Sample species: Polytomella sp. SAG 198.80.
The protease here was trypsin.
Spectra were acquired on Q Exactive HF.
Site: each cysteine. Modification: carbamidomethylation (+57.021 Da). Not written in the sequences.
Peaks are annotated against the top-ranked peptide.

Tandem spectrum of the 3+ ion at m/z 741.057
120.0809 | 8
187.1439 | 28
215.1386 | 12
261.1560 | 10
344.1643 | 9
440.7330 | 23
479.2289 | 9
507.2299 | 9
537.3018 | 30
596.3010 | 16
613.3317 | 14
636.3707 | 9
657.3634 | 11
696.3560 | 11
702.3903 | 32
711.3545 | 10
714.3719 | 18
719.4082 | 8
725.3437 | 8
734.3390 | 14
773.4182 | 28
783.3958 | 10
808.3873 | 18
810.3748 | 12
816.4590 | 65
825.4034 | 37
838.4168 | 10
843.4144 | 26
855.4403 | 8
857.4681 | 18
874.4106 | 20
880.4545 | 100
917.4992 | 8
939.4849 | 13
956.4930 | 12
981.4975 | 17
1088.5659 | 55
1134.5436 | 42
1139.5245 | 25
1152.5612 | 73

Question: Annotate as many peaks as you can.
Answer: 261.1560 = y2; 537.3018 = y4; 636.3707 = y5; 783.3958 = y6; 880.4545 = y7; 440.7330 = y7^2; 981.4975 = y8; 1152.5612 = y10; 215.1386 = b2; 613.3317 = b6; 714.3719 = b7; 843.4144 = b8; 956.4930 = b9; 719.4082 = y6-64; 816.4590 = y7-64; 917.4992 = y8-64; 1088.5659 = y10-64; 1134.5436 = y10-18; 596.3010 = b6-17; 696.3560 = b7-18; 825.4034 = b8-18; 939.4849 = b9-17; 187.1439 = a2; 344.1643 = internal PM(ox)V

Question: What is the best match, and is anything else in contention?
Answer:
* TIANNVTELIGNTPM(ox)VYLNK, 98%

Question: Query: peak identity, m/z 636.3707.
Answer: Assignment for m/z 636.3707: y5, i.e. the last 5 residues (VYLNK), charge 1+.

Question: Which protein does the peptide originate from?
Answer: Cysteine synthase (A6XGU9, Polytomella parva), residues 15 to 34.

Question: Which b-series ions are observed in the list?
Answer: b2, b6, b7, b8 and b9.